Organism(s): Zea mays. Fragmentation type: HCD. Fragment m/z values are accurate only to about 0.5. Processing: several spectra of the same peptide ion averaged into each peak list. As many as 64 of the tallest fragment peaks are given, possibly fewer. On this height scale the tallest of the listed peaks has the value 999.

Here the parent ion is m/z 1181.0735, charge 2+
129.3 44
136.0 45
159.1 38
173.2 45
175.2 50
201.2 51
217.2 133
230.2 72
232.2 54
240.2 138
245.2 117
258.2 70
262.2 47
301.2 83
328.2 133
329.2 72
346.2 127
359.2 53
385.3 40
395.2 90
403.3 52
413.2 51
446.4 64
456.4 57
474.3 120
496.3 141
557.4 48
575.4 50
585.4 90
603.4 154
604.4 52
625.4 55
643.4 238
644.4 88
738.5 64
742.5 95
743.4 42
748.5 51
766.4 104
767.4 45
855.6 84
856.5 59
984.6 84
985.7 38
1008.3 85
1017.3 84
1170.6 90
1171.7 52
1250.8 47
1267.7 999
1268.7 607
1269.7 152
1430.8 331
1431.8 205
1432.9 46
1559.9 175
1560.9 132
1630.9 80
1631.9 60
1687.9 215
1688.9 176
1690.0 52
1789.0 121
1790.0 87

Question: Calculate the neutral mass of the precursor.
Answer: With 1.00728 as the proton mass, (m/z − 1.00728) × 2 = 2360.132 Da.

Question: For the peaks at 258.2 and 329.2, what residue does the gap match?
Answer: The observed gap, 71.0, agrees with the residue mass of alanine (A), 71.0.

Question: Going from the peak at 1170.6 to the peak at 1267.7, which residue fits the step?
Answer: The gap amounts to 97.1; the matching residue is proline (P) at residue mass 97.1.

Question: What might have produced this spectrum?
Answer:
1. VTGAPFTGAEYPGEELVFTYGR [99%]

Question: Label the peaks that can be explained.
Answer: 173.2 is a2, 175.2 is y1, 201.2 is b2, 230.2 is a3, 232.2 is y2, 240.2 is b3-H2O, 258.2 is b3, 301.2 is a4, 329.2 is b4, 395.2 is y3, 496.3 is y4, 643.4 is y5, 644.4 is y5 13C, 742.5 is y6, 743.4 is y6 13C, 855.6 is y7, 856.5 is y7 13C, 984.6 is y8, 985.7 is y8 13C, 1008.3 is y18-H2O++, 1017.3 is y18++, 1170.6 is y10, 1171.7 is y10 13C, 1250.8 is y11-NH3, 1267.7 is y11, 1268.7 is y11 13C, 1430.8 is y12, 1431.8 is y12 13C, 1559.9 is y13, 1560.9 is y13 13C, 1630.9 is y14, 1631.9 is y14 13C, 1687.9 is y15, 1688.9 is y15 13C, 1789.0 is y16, 1790.0 is y16 13C